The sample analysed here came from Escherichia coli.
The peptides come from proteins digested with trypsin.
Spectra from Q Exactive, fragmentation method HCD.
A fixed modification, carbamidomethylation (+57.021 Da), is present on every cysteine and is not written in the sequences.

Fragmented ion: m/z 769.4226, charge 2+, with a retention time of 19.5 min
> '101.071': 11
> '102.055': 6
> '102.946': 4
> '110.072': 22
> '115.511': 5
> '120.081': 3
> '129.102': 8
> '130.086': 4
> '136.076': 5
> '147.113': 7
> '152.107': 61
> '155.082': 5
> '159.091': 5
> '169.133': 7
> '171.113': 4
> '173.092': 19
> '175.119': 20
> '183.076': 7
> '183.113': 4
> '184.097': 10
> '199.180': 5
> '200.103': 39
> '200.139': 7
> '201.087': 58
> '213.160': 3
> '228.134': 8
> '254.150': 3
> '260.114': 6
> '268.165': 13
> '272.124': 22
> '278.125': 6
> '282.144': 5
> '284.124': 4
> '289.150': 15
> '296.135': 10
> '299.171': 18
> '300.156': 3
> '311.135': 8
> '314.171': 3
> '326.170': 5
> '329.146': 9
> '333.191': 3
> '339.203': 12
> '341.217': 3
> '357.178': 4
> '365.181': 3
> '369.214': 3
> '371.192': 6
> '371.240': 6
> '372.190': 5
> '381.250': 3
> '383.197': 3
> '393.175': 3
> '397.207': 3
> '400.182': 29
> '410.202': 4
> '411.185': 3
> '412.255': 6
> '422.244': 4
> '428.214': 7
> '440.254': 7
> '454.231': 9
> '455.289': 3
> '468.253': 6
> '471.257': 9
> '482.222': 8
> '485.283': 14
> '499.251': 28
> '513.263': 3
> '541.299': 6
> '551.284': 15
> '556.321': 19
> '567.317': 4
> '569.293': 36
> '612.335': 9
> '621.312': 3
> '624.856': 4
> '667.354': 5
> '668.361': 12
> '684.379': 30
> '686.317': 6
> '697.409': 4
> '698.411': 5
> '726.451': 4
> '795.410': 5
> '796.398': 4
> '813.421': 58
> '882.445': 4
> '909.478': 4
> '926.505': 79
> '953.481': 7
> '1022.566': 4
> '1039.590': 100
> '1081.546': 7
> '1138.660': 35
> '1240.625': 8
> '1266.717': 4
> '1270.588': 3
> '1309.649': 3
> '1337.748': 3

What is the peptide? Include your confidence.
AEAQVIIEQANK[Crotonyl]R - 0.99

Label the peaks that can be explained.
* 175.119 = y1 +R
* 371.240 = y2 +K[Crotonyl]
* 485.283 = y3 +N
* 556.321 = y4 +A
* 684.379 = y5 +Q
* 813.421 = y6 +E
* 926.505 = y7 +I
* 1039.590 = y8 +I
* 1138.660 = y9 +V
* 1266.717 = y10 +Q
* 1337.748 = y11 +A
* 201.087 = b2 +AE
* 272.124 = b3 +A
* 400.182 = b4 +Q
* 499.251 = b5 +V
* 612.335 = b6 +I
* 468.253 = y3-NH3
* 667.354 = y5-NH3
* 795.410 = y6-H2O
* 796.398 = y6-NH3
* 909.478 = y7-NH3
* 1022.566 = y8-NH3
* 624.856 = y10-H2O++
* 183.076 = b2-H2O
* 482.222 = b5-NH3
* 173.092 = a2
* 372.190 = a4
* 471.257 = a5
* 200.103 = int(AQ)
* 200.139 = int(QV-CO)
* 213.160 = int(VI)
* 228.134 = int(QV)
* 299.171 = int(AQV)
* 311.135 = int(EAQ-H2O)
* 329.146 = int(EAQ)
* 341.217 = int(QVI)
* 371.192 = int(IEQ)
* 412.255 = int(AQVI)
* 428.214 = int(EAQV)
* 455.289 = int(VIIE)
* 101.071 = imm. Q
* 102.055 = imm. E

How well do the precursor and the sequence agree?
Calculated m/z: 769.4203; error: +3.0 ppm.

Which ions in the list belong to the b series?
b2, b3, b4, b5 and b6.

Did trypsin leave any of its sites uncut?
No.

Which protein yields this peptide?
ATP synthase subunit b (atpF, P0ABA2), residues 70 to 82.